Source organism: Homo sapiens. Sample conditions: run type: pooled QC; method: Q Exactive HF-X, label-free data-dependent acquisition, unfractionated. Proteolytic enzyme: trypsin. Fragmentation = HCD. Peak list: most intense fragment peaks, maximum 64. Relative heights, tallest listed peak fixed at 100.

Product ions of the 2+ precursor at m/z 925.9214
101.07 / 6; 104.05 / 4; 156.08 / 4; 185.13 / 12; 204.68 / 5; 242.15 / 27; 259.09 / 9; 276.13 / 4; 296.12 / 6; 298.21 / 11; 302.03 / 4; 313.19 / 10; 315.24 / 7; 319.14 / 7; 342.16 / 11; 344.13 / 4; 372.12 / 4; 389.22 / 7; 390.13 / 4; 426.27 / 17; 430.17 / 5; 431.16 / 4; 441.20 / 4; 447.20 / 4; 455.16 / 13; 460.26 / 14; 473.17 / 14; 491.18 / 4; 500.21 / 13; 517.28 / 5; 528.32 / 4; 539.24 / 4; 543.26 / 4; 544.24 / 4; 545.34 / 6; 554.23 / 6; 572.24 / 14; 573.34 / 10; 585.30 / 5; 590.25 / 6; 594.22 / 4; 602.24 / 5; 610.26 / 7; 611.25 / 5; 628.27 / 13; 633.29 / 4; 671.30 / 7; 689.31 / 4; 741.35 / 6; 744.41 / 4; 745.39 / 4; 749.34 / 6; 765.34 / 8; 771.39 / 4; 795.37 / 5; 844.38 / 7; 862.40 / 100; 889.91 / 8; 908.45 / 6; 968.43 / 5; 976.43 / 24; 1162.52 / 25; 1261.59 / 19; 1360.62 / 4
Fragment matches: 104.05 (imm M); 259.09 (b2+); 372.12 (b3-H2O+); 390.13 (b3+); 473.17 (b4-H2O+); 491.18 (b4+); 539.24 (y5+); 572.24 (b5-H2O+); 590.25 (b5+); 602.24 (PPEYD internal); 671.30 (b6-H2O+); 689.31 (b6+); 765.34 (y7+); 844.38 (y8-H2O+); 862.40 (y8+); 976.43 (y9+); 1162.52 (y10+); 1261.59 (y11+)
Likeliest peptide: EEMTVVWNPPEYDGGK
Estimated probability: 0.99
PTMs: none
Formula: C82H119N19O28S
Error: +4.9 ppm
Backbone bonds with an ion: 9 of 15
Source protein: Titin (TTN, Q8WZ42)
Location: 19337-19352
Observed mass: 1849.828 Da